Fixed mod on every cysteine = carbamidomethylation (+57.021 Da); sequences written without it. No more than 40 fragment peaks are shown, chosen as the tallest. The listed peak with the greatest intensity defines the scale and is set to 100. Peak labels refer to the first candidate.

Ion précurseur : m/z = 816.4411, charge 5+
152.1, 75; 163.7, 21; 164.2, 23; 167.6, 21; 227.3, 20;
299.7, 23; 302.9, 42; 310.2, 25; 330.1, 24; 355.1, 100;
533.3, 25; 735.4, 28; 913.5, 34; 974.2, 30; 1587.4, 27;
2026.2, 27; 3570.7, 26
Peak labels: 302.9 (y2 +QR), 152.1 (y2²⁺), 913.5 (y16²⁺), 227.3 (b2 +IL), 299.7 (b5-H2O²⁺), 735.4 (b13²⁺ or y13²⁺)
First choice: ILFLEVNEKLGDVWEELLLLLQVDQRNSAPNVSQR (60%) / another sequence or form (40%)
Neutral mass: 4077.169 Da

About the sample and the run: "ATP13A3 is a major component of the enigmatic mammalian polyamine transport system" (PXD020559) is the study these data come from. The sample derives from Cricetulus griseus. Recorded for this sample: strain: CHO cells; material: cells; extract: membrane fraction. Cleavage enzyme: trypsin. Run on Q Exactive HF. Fragments were measured at unit resolution, so match them within 0.5 m/z.